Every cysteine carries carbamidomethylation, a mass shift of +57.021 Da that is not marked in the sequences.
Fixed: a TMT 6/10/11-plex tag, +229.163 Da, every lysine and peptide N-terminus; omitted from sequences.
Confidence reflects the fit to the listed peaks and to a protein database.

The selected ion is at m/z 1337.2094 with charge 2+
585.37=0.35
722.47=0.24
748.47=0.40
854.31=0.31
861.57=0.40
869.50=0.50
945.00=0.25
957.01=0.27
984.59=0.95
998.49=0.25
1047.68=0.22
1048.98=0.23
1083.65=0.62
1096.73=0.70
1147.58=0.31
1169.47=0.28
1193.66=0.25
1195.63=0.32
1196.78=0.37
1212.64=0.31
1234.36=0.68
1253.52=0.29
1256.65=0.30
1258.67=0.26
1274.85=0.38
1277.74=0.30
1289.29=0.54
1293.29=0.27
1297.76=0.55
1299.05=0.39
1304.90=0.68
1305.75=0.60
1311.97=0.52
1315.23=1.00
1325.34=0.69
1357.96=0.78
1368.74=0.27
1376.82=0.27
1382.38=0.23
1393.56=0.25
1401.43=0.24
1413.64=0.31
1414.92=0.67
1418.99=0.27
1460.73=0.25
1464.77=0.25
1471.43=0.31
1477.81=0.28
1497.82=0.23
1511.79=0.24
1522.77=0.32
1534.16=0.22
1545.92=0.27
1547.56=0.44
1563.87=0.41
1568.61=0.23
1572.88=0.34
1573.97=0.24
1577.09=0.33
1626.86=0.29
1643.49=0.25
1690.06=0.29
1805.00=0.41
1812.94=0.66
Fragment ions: 984.59 is y6 | 1812.94 is y14 | 1083.65 is y7 | 1297.76 is y9 | 869.50 is y5 | 1805.00 is b14 | 861.57 is b5 | 748.47 is b4 | 1196.78 is y8 | 585.37 is b3 | 1572.88 is b12-H2O | 1690.06 is b13 | 1626.86 is y12 | 1477.81 is b11 | 1376.82 is b10 | 1368.74 is y10 | 1573.97 is b12-H2O isotope | 722.47 is y4 | 1497.82 is y11 | 1047.68 is b7
Peptide call: IIEYIGEEEATLVDFVCSK - 99%
Elemental formula: C115[13C]8H195N23[15N]2O38S
Error: +0.7 ppm
Matched intensity: 32%
Bonds covered: 12 of 18
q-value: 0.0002
Protein match: RNA-binding protein 25 (RBM25, P49756)
Species: Homo sapiens
Observed mass: 2672.404 Da

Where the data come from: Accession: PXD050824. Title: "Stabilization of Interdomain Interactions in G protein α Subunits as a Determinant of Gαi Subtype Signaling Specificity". In terms of species, the sample is from Homo sapiens. The enzyme used for digestion was trypsin. Mass spectrometer: Orbitrap Fusion. Fragmentation method: CID. The fragment scans are low resolution (about ±0.5 m/z).